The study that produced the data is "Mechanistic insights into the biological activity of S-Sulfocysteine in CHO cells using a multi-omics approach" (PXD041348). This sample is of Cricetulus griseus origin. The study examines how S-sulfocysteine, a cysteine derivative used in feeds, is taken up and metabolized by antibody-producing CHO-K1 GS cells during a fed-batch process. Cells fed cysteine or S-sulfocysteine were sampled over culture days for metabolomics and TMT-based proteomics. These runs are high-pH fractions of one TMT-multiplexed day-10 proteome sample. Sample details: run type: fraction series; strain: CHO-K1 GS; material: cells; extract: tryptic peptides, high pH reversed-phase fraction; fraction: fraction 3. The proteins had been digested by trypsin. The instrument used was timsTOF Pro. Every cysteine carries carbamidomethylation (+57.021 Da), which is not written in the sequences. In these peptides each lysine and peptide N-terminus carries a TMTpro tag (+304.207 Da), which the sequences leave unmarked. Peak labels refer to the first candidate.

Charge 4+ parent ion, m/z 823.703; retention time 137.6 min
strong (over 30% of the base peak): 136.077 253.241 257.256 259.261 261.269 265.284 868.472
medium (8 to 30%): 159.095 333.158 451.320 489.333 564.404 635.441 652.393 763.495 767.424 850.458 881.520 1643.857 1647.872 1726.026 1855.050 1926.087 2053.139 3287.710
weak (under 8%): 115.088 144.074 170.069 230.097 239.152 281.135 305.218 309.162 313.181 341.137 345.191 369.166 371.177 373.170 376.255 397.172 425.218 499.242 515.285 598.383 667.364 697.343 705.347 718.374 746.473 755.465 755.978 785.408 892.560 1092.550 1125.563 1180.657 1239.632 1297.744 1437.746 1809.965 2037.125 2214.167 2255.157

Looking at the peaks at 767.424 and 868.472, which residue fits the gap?
The residue mass of threonine (T) is 101.048, which matches the gap of 101.048.

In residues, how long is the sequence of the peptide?
Number of residues: 20.

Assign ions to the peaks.
136.077 immonium Y
371.177 int. PCI
376.255 b1
451.320 y1
489.333 b2
564.404 y2
635.441 y3
652.393 b3
746.473 y4-NH3
755.465 y7^2+
763.495 y4
767.424 b4
850.458 b5-H2O
868.472 b5
1125.563 b7
1437.746 b10
1726.026 y9
1855.050 y10
1926.087 y11
2037.125 y12-NH3

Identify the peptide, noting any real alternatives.
AIYDTPCIQAESEKWQQALK, 99%

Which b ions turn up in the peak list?
b1, b2, b3, b4, b5, b7 and b10.

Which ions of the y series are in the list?
y1, y2, y3, y4, y7, y9, y10 and y11.

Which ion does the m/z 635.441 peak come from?
The peak at m/z 635.441 is y3: the last 3 residues (ALK), charge 1+.

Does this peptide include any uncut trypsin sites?
1 found, after K14.